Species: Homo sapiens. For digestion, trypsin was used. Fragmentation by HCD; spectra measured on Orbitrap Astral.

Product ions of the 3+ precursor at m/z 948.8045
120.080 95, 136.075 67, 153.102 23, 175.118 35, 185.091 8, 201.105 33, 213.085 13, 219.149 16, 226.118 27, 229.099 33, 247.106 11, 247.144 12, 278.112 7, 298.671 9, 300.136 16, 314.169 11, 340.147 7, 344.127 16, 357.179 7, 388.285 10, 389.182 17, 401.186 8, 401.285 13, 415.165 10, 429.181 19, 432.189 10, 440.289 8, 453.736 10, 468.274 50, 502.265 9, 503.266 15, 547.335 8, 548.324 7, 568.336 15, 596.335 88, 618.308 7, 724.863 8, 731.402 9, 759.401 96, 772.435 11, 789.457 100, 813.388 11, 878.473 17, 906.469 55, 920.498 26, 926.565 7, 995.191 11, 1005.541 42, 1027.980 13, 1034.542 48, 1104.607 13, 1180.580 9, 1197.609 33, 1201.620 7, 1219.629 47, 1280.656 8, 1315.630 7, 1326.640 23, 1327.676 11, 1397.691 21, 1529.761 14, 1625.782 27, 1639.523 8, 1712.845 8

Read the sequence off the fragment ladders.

A neutral mass of 2843.392 Da follows from the precursor at m/z 948.8045 with charge 3+.

The y series is read from the C-terminus and starts from water plus a proton (19.018):
y1 175.118: +156.100 = R
y3 401.285: +226.167 = possibly L/I + L/I
y? 789.457: +388.172 = a stretch of undetermined residues
y? 920.498: +131.041 = M
y? 1034.542: +114.044 = N
y? 1197.609: +163.067 = Y
y? 1326.640: +129.031 = E
y? 1397.691: +71.051 = A
y? 1625.782: +228.091 = a gap, perhaps M + P, or N + N
Difference between MH+ and the last y ion: 1218.62 = a stretch of undetermined residues

b series, reading in from the N-terminus, initial value a proton (1.007):
b1 468.274: +467.267 = Y with the terminal +304.21
b2 596.335: +128.061 = Q
b3 759.401: +163.066 = Y
b4 906.469: +147.068 = F
b5 1005.541: +99.072 = V
b6 1104.607: +99.066 = V
b7 1219.629: +115.022 = D

From these steps alone: (tmtpro)-YQYFVVD<228.091>AEYNM<388.172><226.167>R.

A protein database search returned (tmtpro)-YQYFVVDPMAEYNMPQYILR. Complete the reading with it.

- PM: calculated 228.093, observed 228.091
- PQY: calculated 388.175, observed 388.172
- IL: calculated 226.168, observed 226.167
Whole peptide: calculated 2843.399 Da, measured 2843.392.

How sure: near certain
Fragment annotation:
  120.080 immonium F
  136.075 immonium Y
  175.118 y1
  185.091 internal DP-CO
  201.105 internal PM-CO
  213.085 internal DP
  219.149 internal FV-CO
  226.118 internal PQ
  229.099 internal PM
  247.144 internal FV
  278.112 internal YN
  300.136 internal PMA
  314.169 internal VVD
  344.127 internal DPM
  389.182 internal PQY
  401.285 y3
  415.165 internal DPMA
  429.181 internal PMAE
  440.289 a1
  468.274 b1
  502.265 internal PQYI
  547.335 y4-NH3
  568.336 a2
  596.335 b2
  731.402 a3
  759.401 b3
  772.435 y6-NH3
  789.457 y6
  813.388 y13++
  878.473 a4
  906.469 b4
  920.498 y7
  1005.541 b5
  1034.542 y8
  1104.607 b6
  1180.580 y9-NH3
  1197.609 y9
  1201.620 b7-H2O
  1219.629 b7
  1326.640 y10
  1397.691 y11
  1625.782 y13